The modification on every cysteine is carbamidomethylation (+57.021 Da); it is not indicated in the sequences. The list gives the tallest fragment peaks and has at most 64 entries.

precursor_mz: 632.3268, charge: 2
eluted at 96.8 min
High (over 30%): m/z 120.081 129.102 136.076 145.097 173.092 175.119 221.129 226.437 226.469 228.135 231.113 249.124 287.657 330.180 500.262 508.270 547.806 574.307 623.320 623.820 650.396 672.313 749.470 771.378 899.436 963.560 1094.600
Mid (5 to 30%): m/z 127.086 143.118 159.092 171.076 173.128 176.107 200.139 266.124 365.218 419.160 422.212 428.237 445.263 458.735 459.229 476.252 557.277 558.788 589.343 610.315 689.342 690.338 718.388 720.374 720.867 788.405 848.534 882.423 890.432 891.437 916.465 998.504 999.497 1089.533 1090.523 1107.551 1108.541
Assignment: FTVQVDENRR, 99%
PTMs: none
Formula: C53H86N18O18
Intensity explained: 48%
Backbone bonds with an ion: 8 of 9
Source protein: Laminin subunit alpha-2 (LAMA2, P24043)
Residues: 2635-2644
Taxon: Homo sapiens
Precursor neutral mass: 1262.639 Da
Peptide ends: one end was not made by the enzyme
Peak assignments: 175.119 -> y(1); 445.263 -> y(3); 574.307 -> y(4); 689.342 -> y(5); 788.405 -> y(6); 916.465 -> y(7); 458.735 -> y(7)++; 508.270 -> y(8)++; 558.788 -> y(9)++; 249.124 -> b(2); 476.252 -> b(4); 690.338 -> b(6); 1089.533 -> b(9); 428.237 -> y(3)-NH3; 557.277 -> y(4)-NH3; 672.313 -> y(5)-NH3; 771.378 -> y(6)-NH3; 899.436 -> y(7)-NH3; 998.504 -> y(8)-NH3; 231.113 -> b(2)-H2O; 330.180 -> b(3)-H2O; 459.229 -> b(4)-NH3; 221.129 -> a(2); 623.320 -> parent-H2O++; 623.820 -> parent-NH3++; 200.139 -> internal VQ-CO; 228.135 -> internal VQ; 120.081 -> imm(F)

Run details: The sample is from Homo sapiens. Sample details: material: decellularized placental extracellular matrix. The digest was prepared with trypsin. Acquisition was done on Orbitrap Exploris 480.